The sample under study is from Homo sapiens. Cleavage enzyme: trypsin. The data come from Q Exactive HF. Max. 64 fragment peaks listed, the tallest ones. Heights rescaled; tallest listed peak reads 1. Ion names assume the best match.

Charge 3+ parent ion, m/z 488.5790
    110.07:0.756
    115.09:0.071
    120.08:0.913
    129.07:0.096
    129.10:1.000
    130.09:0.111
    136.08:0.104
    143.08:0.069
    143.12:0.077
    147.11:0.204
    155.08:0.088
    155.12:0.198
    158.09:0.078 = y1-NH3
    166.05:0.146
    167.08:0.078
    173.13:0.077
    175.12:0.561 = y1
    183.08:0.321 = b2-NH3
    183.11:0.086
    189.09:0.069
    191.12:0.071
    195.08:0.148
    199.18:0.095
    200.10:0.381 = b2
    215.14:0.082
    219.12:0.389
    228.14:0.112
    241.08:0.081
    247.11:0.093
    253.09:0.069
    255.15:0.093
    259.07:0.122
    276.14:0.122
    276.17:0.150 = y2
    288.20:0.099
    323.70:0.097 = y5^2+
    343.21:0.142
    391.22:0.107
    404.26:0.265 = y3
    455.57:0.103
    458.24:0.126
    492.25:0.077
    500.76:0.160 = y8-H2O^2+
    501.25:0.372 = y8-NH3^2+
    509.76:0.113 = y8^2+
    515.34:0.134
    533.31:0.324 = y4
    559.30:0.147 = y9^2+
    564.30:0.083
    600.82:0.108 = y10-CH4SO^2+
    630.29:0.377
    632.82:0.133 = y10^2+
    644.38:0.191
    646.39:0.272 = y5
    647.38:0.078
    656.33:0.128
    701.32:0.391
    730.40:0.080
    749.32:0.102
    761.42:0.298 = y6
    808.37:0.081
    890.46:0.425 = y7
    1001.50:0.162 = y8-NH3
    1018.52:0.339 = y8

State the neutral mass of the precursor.
1462.715 Da. Working: subtract the proton mass 1.00728 from the m/z, then multiply by 3.

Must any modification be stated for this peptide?
Yes. Modification list: oxidation on M3.

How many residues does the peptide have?
A total of 12 residues.

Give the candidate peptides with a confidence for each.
{"AQM[Oxidation]VQEDLEKTR": "99%"}

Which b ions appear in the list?
b2.

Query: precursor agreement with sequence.
m/z (calc) = 488.5768; error = +4.5 ppm.

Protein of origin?
Moesin (MSN, P26038), residues 449 to 460.